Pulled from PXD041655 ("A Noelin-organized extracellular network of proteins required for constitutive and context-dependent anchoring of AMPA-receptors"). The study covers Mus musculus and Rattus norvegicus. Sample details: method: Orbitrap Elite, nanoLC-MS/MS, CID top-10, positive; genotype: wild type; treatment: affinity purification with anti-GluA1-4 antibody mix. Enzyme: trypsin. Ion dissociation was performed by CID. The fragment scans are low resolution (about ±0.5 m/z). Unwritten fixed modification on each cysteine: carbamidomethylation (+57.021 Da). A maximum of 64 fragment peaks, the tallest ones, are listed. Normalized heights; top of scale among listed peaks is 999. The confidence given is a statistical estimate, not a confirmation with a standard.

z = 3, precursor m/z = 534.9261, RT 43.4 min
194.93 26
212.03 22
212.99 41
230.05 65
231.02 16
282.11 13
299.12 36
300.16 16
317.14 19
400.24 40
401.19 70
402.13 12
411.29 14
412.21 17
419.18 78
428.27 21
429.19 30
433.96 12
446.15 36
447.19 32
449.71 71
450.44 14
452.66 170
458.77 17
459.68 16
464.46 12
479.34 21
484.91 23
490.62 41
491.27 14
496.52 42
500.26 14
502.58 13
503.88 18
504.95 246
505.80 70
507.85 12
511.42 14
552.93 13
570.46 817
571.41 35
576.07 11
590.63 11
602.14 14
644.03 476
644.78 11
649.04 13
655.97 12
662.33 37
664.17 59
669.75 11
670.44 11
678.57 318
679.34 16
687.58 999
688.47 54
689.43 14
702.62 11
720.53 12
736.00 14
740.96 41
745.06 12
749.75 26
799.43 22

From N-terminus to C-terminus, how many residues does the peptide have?
13 amino acid residues.

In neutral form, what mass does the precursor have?
By the relation M = (m/z − 1.00728) × 3, M is 1601.756 Da.

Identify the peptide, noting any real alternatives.
  DNSFLQVHNCIQK - 99%

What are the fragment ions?
b2-18 at 212.03, b2-17 at 212.99, b2 at 230.05, b3-18 at 299.12, y6(2+) at 400.24, b4-18 at 446.15, y7(2+) at 449.71, y11-18(3+) at 452.66, y8-18(2+) at 504.95, y9(2+) at 570.46, y10(2+) at 644.03, y5 at 662.33, y11-18(2+) at 678.57, y11(2+) at 687.58, y6 at 799.43